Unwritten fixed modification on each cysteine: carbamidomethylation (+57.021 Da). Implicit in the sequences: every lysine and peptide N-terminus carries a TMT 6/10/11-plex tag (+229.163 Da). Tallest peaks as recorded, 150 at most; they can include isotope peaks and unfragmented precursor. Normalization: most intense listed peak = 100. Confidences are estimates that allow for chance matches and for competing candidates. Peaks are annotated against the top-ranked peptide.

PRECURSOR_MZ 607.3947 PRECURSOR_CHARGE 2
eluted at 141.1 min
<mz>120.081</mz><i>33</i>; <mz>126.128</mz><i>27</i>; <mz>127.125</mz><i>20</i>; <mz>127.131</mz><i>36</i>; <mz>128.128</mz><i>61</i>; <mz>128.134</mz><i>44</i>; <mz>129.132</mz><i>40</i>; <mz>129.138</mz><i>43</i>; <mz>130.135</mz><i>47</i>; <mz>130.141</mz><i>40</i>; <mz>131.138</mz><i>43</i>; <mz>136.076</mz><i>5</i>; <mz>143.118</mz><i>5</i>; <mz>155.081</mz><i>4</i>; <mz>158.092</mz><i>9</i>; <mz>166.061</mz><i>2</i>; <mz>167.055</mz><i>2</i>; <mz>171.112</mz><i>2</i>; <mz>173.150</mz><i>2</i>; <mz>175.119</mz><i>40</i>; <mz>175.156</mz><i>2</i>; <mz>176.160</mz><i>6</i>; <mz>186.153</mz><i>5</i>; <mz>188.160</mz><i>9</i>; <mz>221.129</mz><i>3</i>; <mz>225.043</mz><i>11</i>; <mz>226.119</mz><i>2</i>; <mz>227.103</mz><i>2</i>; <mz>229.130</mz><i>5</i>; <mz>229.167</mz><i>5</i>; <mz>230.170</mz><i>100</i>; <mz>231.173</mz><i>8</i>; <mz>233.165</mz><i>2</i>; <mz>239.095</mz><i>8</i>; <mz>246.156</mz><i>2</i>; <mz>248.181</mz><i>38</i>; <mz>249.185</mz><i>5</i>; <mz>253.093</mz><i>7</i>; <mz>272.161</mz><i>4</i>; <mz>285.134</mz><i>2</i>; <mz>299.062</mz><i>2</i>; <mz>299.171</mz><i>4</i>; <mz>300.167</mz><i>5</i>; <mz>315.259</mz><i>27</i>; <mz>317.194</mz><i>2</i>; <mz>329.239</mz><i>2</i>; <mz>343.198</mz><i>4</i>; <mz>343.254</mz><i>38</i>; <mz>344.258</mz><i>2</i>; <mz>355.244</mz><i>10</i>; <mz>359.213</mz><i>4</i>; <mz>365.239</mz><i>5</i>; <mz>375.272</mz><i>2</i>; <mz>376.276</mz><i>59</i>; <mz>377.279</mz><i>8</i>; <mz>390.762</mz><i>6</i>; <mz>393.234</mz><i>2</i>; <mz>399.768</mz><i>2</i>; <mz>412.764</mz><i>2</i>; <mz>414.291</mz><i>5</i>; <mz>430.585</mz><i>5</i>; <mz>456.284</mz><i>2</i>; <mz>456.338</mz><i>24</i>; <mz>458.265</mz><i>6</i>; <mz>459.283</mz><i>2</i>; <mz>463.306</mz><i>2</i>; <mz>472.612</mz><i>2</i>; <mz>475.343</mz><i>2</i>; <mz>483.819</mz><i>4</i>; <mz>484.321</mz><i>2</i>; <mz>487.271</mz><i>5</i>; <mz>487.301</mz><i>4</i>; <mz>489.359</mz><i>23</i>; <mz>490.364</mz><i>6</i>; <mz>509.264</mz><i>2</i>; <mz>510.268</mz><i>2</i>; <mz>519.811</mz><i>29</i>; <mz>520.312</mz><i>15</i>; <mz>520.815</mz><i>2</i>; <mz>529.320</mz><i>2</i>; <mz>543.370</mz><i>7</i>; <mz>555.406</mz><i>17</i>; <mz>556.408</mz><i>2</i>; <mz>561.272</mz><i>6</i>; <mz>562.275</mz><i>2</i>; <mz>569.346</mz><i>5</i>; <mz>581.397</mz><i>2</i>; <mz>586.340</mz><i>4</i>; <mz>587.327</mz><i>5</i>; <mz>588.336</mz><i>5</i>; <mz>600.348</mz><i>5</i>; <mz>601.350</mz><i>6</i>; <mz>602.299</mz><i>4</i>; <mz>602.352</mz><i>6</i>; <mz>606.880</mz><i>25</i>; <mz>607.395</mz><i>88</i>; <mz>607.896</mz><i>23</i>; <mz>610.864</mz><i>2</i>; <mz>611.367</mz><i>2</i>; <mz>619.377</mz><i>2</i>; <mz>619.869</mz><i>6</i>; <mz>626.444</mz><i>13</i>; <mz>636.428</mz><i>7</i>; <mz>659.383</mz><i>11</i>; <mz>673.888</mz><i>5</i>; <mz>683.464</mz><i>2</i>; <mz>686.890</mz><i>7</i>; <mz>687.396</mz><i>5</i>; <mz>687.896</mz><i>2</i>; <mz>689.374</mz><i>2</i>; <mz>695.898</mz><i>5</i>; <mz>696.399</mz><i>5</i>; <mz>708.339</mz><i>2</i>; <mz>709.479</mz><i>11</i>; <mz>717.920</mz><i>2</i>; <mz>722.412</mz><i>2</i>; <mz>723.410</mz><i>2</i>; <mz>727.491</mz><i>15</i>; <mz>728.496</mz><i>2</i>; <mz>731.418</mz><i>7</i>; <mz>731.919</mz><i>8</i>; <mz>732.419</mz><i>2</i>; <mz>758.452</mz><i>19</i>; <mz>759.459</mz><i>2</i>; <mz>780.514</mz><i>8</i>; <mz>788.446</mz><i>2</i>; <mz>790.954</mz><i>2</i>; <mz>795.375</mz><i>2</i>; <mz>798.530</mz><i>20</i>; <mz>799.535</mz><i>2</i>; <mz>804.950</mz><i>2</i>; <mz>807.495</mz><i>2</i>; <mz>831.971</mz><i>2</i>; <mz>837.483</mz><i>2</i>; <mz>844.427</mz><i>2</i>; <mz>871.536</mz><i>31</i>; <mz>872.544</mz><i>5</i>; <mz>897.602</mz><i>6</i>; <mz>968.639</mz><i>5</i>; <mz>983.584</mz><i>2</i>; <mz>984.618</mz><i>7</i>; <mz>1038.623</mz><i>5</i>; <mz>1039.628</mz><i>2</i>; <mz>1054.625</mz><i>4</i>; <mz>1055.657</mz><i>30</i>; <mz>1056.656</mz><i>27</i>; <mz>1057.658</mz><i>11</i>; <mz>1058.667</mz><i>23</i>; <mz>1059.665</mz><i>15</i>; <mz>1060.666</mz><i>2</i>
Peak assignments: y1 +R at 175.119; y2 +A at 246.156; y3 +A at 317.194; y5 +AV at 487.301; y7 +AT at 659.383; y8 +V at 758.452; y9 +L at 871.536; b1 +I at 343.254; b2 +L at 456.338; b3 +V at 555.406; b4 +A at 626.444; b5 +T at 727.491; b6 +A at 798.530; b7 +V at 897.602; b8 +A at 968.639; y1-NH3 at 158.092; y2-NH3 at 229.130; y3-NH3 at 300.167; b5-H2O at 709.479; b6-H2O at 780.514; a1 at 315.259; prec++ at 607.395; VAT internal at 272.161; VATA internal at 343.198; cleaved tag at 230.170; reporter ion at 126.128; reporter ion at 127.125; reporter ion at 127.131; reporter ion at 128.128; reporter ion at 128.134; reporter ion at 129.132; reporter ion at 129.138; reporter ion at 130.135; reporter ion at 130.141; reporter ion at 131.138; cleaved tag M+1 at 231.173; b1 M+1 at 344.258; b3 M+1 at 556.408; prec++ M+1 at 607.896; b5 M+1 at 728.496; y8 M+1 at 759.459; b6 M+1 at 799.535; y9 M+1 at 872.544
Leading candidate: ILVATAVAAR
Assignment confidence: secure
Modified residues: only the fixed ones
Monoisotopic mass: 1212.7757 Da
Error: -0.7 ppm
Intensity explained: 58%
Backbone bonds with an ion: 9 of 9
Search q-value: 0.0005

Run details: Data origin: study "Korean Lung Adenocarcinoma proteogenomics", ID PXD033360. The specimen is from Homo sapiens. Conditions of this sample: material: lung tissue; clinical group: never-smoker lung adenocarcinoma without EGFR or ALK alteration; extract: tryptic peptides, high-pH reversed-phase fraction, global proteome; fraction: 8. The digest was prepared with trypsin. MS/MS on Q Exactive, fragmentation by HCD.